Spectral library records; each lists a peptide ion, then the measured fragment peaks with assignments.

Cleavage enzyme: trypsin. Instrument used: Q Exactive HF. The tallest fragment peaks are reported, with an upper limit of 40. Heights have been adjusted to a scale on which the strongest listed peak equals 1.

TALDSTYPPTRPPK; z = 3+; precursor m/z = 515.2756
120.0810, 0.15
129.1023, 0.62 (y1-H2O)
136.0757, 0.93 (imm Y)
145.0973, 0.73 (a2)
145.1088, 0.13
147.1126, 0.20 (y1)
157.1334, 0.18
165.1852, 0.12
169.1336, 0.15
173.0923, 0.39 (b2)
175.1190, 0.18
189.0878, 0.11 (internal ST)
201.1237, 0.12 (internal LD-CO)
216.3994, 0.18
218.5478, 0.10
224.6717, 0.12
229.1180, 0.12 (internal LD)
230.1529, 0.15
244.1658, 0.14 (y2)
268.0926, 0.18
286.1016, 0.19
341.2172, 0.18 (y3)
355.2087, 0.18 (internal PTR)
404.5105, 0.10
433.2476, 0.11
452.2646, 0.25 (internal PPTR)
664.3845, 0.12
695.4189, 0.79 (y6)
697.4373, 0.13
792.4732, 1.00 (y7)
955.5259, 0.14 (y8)
Probability: 0.99

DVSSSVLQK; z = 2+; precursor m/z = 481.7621
120.0810, 0.11
127.0868, 0.22
129.0658, 0.06
129.1026, 0.43 (y1-H2O)
130.0653, 0.07
130.0865, 0.07 (y1-NH3)
136.0761, 0.14
142.0864, 0.11
147.1131, 0.09 (y1)
156.0768, 0.06
169.0971, 0.08
173.1289, 0.18
175.0866, 0.05
175.1185, 0.15
176.0815, 0.05
187.1079, 1.00 (a2)
197.0903, 0.10 (b2-H2O)
215.1029, 0.08 (b2)
215.8780, 0.08
221.1031, 0.09
224.1031, 0.07
235.1190, 0.05
240.1343, 0.07
242.1498, 0.07
244.0926, 0.08
248.1765, 0.07
249.0977, 0.05
249.1837, 0.05
255.1459, 0.05
257.1608, 0.07 (y2-H2O)
258.1440, 0.12 (y2-NH3)
275.1708, 0.09 (y2)
343.1608, 0.08
361.2007, 0.36
377.1939, 0.05
388.2549, 0.10 (y3)
418.3178, 0.17
644.3527, 0.08 (y6-NH3)
661.3865, 0.06 (y6)
748.4240, 0.18 (y7)
Probability: 0.99

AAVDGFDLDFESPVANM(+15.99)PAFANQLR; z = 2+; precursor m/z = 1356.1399
120.0807, 0.31 (imm F)
143.0816, 0.14 (b2)
175.1189, 0.25 (y1)
204.0853, 0.11
242.1507, 0.12 (b3)
245.1277, 0.14
263.1019, 0.12 (internal FD)
288.2031, 0.15 (y2)
320.1239, 0.26 (internal DGF)
344.1453, 0.14 (internal DLD)
344.1961, 0.11
414.1960, 0.11 (b5)
416.2610, 0.14 (y3)
435.1505, 0.39 (internal DGFD)
462.1959, 0.17
530.2245, 0.10
530.3057, 0.26 (y4)
534.2148, 0.10
548.2385, 0.17
601.3420, 0.43 (y5)
663.2658, 0.16
676.2934, 0.20 (b7)
748.4100, 0.24 (y6)
904.3984, 0.10 (b9)
914.4772, 0.17
916.4993, 1.00 (y8)
999.5335, 0.21 (y9-CH4SO)
1063.5197, 0.10
1113.5769, 0.18 (y10-CH4SO)
1177.5798, 0.10 (y10)
1184.6172, 0.28 (y11-CH4SO)
1248.6064, 0.17 (y11)
1380.7367, 0.63 (y13-CH4SO)
1444.7202, 0.20
1467.7800, 0.39
1531.7332, 0.14
1532.7599, 0.11
1596.8018, 0.23 (y15-CH4SO)
1743.8761, 0.15 (y16-CH4SO)
1858.8813, 0.17
Probability: 0.99